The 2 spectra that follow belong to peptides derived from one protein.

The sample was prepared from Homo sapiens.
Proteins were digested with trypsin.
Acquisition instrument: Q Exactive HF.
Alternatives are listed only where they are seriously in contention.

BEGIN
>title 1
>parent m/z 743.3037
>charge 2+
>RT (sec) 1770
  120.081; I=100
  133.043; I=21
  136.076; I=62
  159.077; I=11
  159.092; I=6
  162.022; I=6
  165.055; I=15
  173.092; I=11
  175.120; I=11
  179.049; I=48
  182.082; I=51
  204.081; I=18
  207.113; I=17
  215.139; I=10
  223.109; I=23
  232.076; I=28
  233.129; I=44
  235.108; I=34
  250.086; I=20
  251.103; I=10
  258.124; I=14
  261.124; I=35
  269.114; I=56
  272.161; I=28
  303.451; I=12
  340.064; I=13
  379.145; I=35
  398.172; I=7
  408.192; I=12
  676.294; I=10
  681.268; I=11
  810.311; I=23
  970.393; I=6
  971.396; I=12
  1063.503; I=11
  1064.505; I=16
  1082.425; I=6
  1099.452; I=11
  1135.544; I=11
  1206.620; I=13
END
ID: C[Carbamidomethyl]AFSSQEPYFSY
Match confidence: almost certain, 99%
Next best: none found
Peak identities:
* 120.081 = imm. F
* 136.076 = imm. Y
* 269.114 = y2
* 182.082 = y1
* 233.129 = int. PY-28
* 261.124 = int. PY
* 379.145 = b3
* 235.108 = int. FS
* 232.076 = b2
* 810.311 = b7
* 133.043 = a1
* 204.081 = a2
* 207.113 = int. FS-28
* 408.192 = int. PYF
* 681.268 = b6
* 251.103 = y2-18
* 676.294 = y5
* 398.172 = y3-18

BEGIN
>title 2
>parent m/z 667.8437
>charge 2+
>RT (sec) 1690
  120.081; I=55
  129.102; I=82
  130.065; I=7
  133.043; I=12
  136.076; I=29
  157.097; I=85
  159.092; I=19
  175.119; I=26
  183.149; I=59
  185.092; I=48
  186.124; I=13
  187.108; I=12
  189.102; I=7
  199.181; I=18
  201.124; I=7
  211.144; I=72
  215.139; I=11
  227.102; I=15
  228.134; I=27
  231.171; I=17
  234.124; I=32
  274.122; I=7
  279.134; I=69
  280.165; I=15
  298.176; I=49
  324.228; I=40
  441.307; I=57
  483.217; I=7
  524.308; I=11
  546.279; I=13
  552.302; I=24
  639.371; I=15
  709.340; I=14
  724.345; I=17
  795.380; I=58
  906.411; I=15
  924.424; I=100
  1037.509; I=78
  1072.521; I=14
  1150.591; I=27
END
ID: SPLLEAC[Carbamidomethyl]EFLR
Match confidence: almost certain, 99%
Next best: none found
Peak identities:
* 924.424 = y7
* 157.097 = a2
* 1037.509 = y8
* 211.144 = int. PL
* 183.149 = int. PL-28
* 795.380 = y6
* 120.081 = imm. F
* 298.176 = b3
* 185.092 = b2
* 324.228 = int. PLL
* 1150.591 = y9
* 175.119 = y1
* 724.345 = y5
* 280.165 = b3-18
* 906.411 = y7-18
* 133.043 = imm. C(cam)
* 524.308 = int. PLLEA

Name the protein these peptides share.
Lactotransferrin (LTF, P02788).

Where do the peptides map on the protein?
CAFSSQEPYFSY (200-211), SPLLEACEFLR (699-709).

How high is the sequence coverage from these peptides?
The peptides include 23 of the 710 residues of the protein (3%).